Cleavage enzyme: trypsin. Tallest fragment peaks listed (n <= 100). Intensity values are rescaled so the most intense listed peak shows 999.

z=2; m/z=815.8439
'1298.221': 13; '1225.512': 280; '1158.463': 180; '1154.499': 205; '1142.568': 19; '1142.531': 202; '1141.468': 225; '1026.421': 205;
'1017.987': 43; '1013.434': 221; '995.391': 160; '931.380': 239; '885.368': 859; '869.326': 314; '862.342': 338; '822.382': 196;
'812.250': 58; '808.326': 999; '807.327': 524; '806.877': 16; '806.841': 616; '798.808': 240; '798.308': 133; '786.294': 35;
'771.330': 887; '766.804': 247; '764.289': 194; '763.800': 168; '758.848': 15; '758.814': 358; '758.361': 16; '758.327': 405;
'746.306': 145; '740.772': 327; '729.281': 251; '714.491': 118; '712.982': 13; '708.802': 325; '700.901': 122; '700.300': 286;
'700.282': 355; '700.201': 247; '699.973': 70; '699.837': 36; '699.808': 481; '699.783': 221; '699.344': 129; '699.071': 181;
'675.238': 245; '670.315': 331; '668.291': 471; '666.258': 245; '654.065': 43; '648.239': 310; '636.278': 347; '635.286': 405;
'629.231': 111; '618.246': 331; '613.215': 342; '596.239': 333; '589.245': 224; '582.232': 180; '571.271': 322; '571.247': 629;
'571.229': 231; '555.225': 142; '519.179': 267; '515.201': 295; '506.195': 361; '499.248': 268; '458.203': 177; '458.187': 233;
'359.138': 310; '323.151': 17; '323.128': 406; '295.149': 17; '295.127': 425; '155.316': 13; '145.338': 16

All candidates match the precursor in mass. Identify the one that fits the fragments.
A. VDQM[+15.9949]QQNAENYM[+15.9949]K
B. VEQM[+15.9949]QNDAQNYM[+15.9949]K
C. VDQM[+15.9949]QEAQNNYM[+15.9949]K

A = VDQM[+15.9949]QQNAENYM[+15.9949]K.

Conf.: near certain, 99%
Assigned peaks: y4 571.247 | y5 700.300 | y6 771.330 | y7 885.368 | y8 1013.434 | y9 1141.468 | y11^2 708.802 | b5 618.246 | b6 746.306 | b8 931.380 | y11-18^2 699.783 | y11-17^2 700.282 | b6-17 729.281 | parent-18^2 806.841 | parent-17^2 807.327 | internal-DQM[+15.9949]Q 519.179